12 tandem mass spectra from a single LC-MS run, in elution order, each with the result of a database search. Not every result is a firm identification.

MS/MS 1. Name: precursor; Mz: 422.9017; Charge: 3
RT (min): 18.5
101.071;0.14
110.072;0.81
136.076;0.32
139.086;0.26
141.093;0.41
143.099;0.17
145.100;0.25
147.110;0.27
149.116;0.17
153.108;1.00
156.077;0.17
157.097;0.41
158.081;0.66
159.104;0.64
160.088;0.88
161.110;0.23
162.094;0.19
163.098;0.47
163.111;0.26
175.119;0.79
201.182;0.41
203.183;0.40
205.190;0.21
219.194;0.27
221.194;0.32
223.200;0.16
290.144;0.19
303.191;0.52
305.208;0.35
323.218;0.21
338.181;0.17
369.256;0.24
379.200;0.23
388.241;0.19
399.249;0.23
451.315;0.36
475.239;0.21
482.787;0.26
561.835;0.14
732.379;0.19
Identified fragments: y1 +R 175.119, y2 +Y 338.181, y3 +H 475.239, y6 +GSL 732.379, imm Q 101.071, imm H 110.072, imm Y 136.076
ID: (+304.21)-TQGSLHYR at M+1, tentative, 60%
Precursor neutral mass: 1265.683 Da (M+1 peak)

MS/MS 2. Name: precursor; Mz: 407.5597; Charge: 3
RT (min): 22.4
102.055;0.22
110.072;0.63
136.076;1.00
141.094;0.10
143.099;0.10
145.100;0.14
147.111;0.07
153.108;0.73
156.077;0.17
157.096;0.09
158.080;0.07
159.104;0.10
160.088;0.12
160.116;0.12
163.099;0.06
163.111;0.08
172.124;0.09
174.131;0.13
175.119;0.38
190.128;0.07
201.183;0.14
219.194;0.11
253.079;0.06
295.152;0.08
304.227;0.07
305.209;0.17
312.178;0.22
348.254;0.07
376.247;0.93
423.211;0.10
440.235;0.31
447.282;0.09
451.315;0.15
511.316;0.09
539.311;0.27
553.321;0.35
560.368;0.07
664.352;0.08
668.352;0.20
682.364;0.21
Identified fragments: y1 +R 175.119, y2 +H 312.178, y3 +Q 440.235, y4 +L 553.321, y5 +E 682.364, y6 2+ +Y 423.211, b1 +(+304.21)-A 376.247, b2 +Y 539.311, b3 +E 668.352, y2-NH3 295.152, y5-H2O 664.352, a1 348.254, a2 511.316, imm E 102.055, imm H 110.072, imm Y 136.076
ID: (+304.21)-AYELQHR, confident, 99%
PTMs: an iTRAQ 8-plex tag on the N-terminus
Precursor neutral mass: 1219.657 Da
Cleavage: one end was not made by the enzyme

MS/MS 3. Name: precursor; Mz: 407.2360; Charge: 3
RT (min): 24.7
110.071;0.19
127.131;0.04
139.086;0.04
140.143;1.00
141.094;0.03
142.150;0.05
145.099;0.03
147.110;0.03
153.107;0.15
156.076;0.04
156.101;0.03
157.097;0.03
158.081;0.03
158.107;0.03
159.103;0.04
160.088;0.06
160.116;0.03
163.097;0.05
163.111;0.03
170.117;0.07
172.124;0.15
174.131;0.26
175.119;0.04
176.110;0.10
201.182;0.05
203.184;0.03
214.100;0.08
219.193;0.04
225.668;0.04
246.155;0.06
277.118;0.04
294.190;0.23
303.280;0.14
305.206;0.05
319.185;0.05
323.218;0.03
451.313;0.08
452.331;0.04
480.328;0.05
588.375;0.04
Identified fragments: y1 +R 175.119, y2 +A 246.155, b4 480.328, a4 452.331, imm H 110.071
ID: RIPLHELDAR, doubtful, 35%
Precursor neutral mass: 1218.686 Da

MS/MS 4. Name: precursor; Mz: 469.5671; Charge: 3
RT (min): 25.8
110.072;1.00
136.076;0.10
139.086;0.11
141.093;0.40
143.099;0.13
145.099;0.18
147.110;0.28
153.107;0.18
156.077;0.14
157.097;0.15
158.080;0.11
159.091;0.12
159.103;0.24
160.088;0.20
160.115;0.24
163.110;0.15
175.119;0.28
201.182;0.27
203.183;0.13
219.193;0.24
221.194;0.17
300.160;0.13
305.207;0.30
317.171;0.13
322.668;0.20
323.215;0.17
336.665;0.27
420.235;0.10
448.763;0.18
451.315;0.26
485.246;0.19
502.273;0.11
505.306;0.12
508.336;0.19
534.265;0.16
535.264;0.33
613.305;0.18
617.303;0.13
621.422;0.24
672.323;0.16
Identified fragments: y1 +R 175.119, y4 +MVE 534.265, b4 485.246, b5 +Q 613.305, y5-CH4SO 617.303
ID: RVNDQLM(+15.99)MVER, tentative, 60%; else RVNDQLMM(+15.99)VER, doubtful, 5%
Positional isomers that this scan does not fully resolve.
Precursor neutral mass: 1405.679 Da

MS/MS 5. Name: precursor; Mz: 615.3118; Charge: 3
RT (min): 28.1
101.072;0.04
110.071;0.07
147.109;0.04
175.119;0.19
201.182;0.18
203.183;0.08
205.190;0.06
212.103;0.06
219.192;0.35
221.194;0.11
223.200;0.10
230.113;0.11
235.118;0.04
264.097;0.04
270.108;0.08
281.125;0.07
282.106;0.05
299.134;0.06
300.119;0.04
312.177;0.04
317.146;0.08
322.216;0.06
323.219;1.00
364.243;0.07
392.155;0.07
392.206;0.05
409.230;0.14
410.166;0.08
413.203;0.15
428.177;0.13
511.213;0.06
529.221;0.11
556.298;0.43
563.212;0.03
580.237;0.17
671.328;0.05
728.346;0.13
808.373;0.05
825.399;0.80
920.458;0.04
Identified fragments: y1 +R 175.119, y2 +H 312.177, y3 +P 409.230, y4 +F 556.298, y5 +D 671.328, y6 +G 728.346, y7 +P 825.399, y7 2+ 413.203, b6 920.458, y3-NH3 392.206, y7-NH3 808.373, int. PGD 270.108, int. STQ-H2O 299.134, int. STQ 317.146, imm Q 101.072, imm H 110.071
ID: (+304.21)-Q(-17.03)STQTSVPGDFPHR, doubtful, 35%; else (+304.21)-QSTQ(-17.03)TSVPGDFPHR, doubtful, 35%
Positional isomers that this scan does not fully resolve.
Precursor neutral mass: 1842.914 Da

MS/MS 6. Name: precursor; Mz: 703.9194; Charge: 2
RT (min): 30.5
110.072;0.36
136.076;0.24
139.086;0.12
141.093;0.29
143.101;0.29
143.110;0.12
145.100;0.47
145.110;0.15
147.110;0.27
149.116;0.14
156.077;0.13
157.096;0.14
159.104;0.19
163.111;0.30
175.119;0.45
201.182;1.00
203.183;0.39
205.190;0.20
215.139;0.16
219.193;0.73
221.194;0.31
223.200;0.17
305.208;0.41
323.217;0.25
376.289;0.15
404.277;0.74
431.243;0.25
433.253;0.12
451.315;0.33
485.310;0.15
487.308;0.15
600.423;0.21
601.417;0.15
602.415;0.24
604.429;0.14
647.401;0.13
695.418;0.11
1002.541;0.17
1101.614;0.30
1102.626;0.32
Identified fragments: none
ID: not identified
Precursor neutral mass: 1405.824 Da

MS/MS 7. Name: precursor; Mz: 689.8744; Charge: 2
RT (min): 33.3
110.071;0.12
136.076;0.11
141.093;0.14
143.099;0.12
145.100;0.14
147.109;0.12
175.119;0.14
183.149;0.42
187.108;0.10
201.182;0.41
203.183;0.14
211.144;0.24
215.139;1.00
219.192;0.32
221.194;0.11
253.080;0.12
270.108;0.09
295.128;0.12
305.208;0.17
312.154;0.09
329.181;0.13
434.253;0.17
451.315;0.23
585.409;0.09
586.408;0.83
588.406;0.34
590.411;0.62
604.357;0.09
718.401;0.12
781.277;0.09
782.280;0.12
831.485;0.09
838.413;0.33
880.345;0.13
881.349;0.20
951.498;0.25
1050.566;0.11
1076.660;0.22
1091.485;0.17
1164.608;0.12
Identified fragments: y2 +PV 215.139, y3 +N 329.181, b6 838.413, b7 +L 951.498, b8 +V 1050.566, b9 +N 1164.608, y3-NH3 312.154, intact tag 305.208
ID: (+304.21)-TGSSSNLVNPV, doubtful, 30%; else (+304.21)-TGSSSNIVNPV, doubtful, 30%
Mass alone cannot separate the I and L versions.
Precursor neutral mass: 1377.734 Da

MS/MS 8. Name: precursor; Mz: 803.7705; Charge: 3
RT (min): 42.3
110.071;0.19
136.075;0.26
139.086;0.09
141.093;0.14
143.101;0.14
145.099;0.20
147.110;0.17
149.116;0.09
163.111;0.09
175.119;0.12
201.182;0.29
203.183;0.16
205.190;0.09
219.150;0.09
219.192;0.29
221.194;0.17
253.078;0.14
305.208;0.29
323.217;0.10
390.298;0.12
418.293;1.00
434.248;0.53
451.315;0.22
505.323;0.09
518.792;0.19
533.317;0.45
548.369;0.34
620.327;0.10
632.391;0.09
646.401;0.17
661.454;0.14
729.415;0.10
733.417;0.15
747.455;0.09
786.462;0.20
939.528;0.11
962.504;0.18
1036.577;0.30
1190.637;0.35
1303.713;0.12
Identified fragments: y1 +R 175.119, y8 939.528, y9 +P 1036.577, y9 2+ 518.792, b1 +(+304.21)-I 418.293, b2 +D 533.317, b3 +V 632.391, b6 +TND 962.504, a1 390.298, a2 505.323
ID: (+304.21)-IDVTNDPSVQPPISEQIPR, fairly confident, 85%
PTMs: an iTRAQ 8-plex tag on the N-terminus
Precursor neutral mass: 2408.290 Da
Cleavage: one end was not made by the enzyme

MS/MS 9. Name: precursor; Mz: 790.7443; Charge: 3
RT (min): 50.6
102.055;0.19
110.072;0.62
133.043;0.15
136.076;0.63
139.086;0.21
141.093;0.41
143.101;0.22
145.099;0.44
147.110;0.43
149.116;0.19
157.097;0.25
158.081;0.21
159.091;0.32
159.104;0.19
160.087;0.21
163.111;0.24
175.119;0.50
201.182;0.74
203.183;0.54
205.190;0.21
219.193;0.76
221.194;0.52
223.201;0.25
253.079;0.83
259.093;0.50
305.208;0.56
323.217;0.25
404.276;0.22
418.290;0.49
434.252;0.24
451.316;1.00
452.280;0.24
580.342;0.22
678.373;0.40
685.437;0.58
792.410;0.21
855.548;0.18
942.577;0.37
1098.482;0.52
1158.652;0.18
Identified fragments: y1 +R 175.119, y6 685.437, y8 +GI 855.548, y9 +S 942.577, y11 +N(+0.98)T 1158.652, b1 +(+304.21)-F 452.280, b2 +Q 580.342, b7 1098.482, imm E 102.055, imm C(cam) 133.043
ID: (+304.21)-FQC(+57.02)EGGDIN(+0.98)TSGIGLINIR at M+1, leaning, 65%; else (+304.21)-FQC(+57.02)EGGDINTSGIGLINIR at M+2, doubtful, 25%
The extra dalton could be deamidation or an isotope peak.
Precursor neutral mass: 2369.211 Da (M+1 peak)

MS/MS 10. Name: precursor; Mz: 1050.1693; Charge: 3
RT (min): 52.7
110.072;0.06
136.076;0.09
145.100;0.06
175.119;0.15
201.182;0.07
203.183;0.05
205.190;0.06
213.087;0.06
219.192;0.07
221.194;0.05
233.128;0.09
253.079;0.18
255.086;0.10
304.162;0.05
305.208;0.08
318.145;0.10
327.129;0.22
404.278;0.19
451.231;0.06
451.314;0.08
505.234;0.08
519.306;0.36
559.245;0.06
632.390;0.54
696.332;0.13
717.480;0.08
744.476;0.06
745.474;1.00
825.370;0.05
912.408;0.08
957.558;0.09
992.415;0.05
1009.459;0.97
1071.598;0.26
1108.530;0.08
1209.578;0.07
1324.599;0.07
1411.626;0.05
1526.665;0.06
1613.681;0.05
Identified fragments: y1 +R 175.119, y2 +E 304.162, y3 +F 451.231, y6 +SSA 696.332, y7 +E 825.370, y8 +S 912.408, y9 +P 1009.459, y9 2+ 505.234, y10 +V 1108.530, y11 +T 1209.578, y12 +D 1324.599, y13 +S 1411.626, y14 +N(+0.98) 1526.665, y15 +S 1613.681, b1 +(+304.21)-V 404.278, b2 +D 519.306, b3 +L 632.390, b4 +I 745.474, b6 +PD 957.558, b7 +N 1071.598, a4 717.480, int. PD 213.087, int. PYG 318.145, int. PDN 327.129, imm Y 136.076
ID: (+304.21)-VDLIPDNPYGFSN(+0.98)SDTVPSESSAFER, fairly confident, 85%
PTMs: an iTRAQ 8-plex tag on the N-terminus and deamidation on N13
Precursor neutral mass: 3147.486 Da

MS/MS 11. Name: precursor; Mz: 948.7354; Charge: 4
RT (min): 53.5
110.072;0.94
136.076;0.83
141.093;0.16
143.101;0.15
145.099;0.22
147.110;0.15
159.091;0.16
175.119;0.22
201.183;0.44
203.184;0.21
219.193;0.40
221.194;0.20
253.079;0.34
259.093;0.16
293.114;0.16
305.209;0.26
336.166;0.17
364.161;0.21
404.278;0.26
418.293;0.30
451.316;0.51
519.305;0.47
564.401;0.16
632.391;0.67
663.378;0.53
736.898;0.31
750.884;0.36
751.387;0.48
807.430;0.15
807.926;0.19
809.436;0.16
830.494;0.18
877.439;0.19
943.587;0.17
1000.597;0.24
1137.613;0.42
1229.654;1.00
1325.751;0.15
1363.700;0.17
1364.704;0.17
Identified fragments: none
ID: no confident match
Precursor neutral mass: 3790.912 Da

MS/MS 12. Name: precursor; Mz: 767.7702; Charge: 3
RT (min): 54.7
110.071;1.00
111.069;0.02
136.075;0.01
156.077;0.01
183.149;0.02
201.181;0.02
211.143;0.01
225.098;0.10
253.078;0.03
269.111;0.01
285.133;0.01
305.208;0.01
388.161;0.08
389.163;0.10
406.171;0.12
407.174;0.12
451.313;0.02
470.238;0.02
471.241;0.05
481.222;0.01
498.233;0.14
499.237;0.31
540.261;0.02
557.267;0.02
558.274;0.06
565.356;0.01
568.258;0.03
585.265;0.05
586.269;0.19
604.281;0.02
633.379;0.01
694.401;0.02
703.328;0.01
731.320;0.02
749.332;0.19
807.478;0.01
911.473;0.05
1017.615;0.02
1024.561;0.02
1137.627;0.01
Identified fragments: y1 +K(+304.21) 451.313, y2 +N 565.356, y3 +E 694.401, y4 +I 807.478, y6 +PI 1017.615, b3 +(+304.21)-SQI 633.379, b5 +YD 911.473, b6 +I 1024.561, b7 +L 1137.627, imm Y 136.075, intact tag 305.208
ID: (+304.21)-SQIYDILM(+15.99)PIIENK(+304.21), fairly confident, 90%
PTMs: an iTRAQ 8-plex tag on the N-terminus, oxidation on M8 and an iTRAQ 8-plex tag on K14
Precursor neutral mass: 2300.289 Da
Cleavage: one end was not made by the enzyme

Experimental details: Biological source: Penaeus vannamei. Experimental condition: material: hepatopancreas; treatment: white spot syndrome virus infection; time: 12 h post infection. Digestion: trypsin. The measurements were made on Q Exactive HF.